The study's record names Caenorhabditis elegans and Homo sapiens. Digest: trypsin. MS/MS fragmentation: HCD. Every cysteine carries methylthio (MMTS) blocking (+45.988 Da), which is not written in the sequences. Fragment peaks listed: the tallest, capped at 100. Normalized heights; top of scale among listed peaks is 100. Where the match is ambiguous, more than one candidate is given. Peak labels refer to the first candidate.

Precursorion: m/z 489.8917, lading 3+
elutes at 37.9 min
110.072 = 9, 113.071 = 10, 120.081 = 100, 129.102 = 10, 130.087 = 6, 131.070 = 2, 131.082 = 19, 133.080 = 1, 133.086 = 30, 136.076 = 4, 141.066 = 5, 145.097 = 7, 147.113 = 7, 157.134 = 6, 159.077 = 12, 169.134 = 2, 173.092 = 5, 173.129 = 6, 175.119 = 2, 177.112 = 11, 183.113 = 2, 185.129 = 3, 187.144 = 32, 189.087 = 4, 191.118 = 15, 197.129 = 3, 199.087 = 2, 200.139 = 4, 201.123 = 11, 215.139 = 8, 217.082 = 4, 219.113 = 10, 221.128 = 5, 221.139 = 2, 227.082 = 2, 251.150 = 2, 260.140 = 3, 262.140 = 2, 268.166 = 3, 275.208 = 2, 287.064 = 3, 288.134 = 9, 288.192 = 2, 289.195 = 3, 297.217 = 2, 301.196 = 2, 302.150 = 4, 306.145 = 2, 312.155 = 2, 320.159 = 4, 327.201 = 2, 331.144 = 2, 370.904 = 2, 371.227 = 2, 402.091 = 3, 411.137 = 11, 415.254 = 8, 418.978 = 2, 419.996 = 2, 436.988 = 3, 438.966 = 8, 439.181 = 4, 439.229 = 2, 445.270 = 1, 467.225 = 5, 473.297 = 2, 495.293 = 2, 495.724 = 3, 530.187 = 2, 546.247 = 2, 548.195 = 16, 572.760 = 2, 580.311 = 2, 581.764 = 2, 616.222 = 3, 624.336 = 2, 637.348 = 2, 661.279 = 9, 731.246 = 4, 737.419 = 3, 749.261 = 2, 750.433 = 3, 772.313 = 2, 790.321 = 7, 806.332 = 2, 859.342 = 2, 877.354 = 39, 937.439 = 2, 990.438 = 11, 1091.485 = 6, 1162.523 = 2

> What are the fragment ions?
147.113  y1
262.140  y2
411.137  y3
548.195  y4
661.279  y5
331.144  y5 2+
790.321  y6
877.354  y7
439.181  y7 2+
990.438  y8
495.724  y8 2+
1091.485  y9
546.247  y9 2+
1162.523  y10
581.764  y10 2+
159.077  b2
306.145  b3
129.102  y1-H2O
130.087  y1-NH3
530.187  y4-H2O
772.313  y6-H2O
859.342  y7-H2O
572.760  y10-H2O 2+
141.066  b2-H2O
288.134  b3-H2O
131.082  a2
145.097  int. AT-CO
173.092  int. AT
173.129  int. LS-CO
183.113  int. LS-H2O
187.144  int. TL-CO
189.087  int. SE-CO
191.118  int. FA-CO
197.129  int. TL-H2O
201.123  int. LS
215.139  int. TL
217.082  int. SE
219.113  int. FA
251.150  int. LH
287.064  int. HC
302.150  int. TFA-H2O
320.159  int. TFA
402.091  int. HCD
467.225  int. SELH
110.072  imm(H)
120.081  imm(F)

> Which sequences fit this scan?
GTFATLSELHCDK, 99%

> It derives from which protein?
Hemoglobin subunit beta (HBB, P68871, Homo sapiens), residues 84 to 96.